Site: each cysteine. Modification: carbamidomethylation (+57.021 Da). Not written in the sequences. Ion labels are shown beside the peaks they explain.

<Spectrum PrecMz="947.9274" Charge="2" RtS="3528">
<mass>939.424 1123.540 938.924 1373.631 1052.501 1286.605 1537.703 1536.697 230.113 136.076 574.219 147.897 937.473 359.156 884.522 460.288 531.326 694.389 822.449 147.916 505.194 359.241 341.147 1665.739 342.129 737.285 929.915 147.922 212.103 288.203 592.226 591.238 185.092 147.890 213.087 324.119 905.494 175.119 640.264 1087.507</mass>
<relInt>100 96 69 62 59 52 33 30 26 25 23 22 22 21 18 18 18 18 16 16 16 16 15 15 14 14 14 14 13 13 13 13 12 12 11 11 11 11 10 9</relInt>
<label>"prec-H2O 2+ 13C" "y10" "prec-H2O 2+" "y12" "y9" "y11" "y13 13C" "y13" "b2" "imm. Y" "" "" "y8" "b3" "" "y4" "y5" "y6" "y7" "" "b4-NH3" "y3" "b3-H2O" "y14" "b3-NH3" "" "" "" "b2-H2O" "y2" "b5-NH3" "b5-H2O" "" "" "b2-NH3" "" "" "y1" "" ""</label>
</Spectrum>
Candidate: QTEYSYADDQYATALR
ID confidence: 99%
Mods: none | Elemental formula: C82H119N21O31 | Error: +1.1 ppm | Explained intensity: 81% | Neutral mass: 1893.840 Da

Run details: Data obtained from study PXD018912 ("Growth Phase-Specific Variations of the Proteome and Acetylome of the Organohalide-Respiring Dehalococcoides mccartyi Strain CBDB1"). Species of origin: Dehalococcoides mccartyi CBDB1. Digestion enzyme: trypsin.